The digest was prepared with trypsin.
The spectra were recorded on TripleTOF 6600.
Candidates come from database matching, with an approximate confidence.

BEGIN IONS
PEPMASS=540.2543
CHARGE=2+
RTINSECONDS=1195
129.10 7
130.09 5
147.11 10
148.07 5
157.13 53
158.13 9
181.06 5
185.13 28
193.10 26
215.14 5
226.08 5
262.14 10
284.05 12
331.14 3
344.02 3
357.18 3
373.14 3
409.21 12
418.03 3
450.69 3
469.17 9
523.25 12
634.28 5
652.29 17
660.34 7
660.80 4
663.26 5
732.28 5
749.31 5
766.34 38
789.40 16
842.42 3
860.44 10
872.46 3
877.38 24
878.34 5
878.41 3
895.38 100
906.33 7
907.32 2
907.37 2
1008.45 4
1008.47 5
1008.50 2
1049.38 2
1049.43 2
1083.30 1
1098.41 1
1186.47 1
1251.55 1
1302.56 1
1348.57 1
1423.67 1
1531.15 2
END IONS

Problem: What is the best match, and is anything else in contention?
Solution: ALENENFDK
Confidence in the match: almost certain, 99%

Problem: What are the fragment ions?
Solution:
- 147.11: y1 +K
- 262.14: y2 +D
- 409.21: y3 +F
- 523.25: y4 +N
- 652.29: y5 +E
- 766.34: y6 +N
- 895.38: y7 +E
- 1008.47: y8 +L
- 185.13: b2 +AL
- 130.09: y1-NH3
- 634.28: y5-H2O
- 749.31: y6-NH3
- 877.38: y7-H2O
- 157.13: a2
- 357.18: int(LEN)

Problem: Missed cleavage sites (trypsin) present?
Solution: Zero missed sites.

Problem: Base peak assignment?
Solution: m/z 895.38 = y7; the last 7 residues (ENENFDK), charge 1+.

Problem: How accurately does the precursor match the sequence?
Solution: Using the theoretical m/z of 540.2538, one obtains an error of +0.9 ppm.

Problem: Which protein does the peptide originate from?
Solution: 2,3-bisphosphoglycerate-independent phosphoglycerate mutase (LOC101512802, A0A1S2XPP7), residues 296 to 304.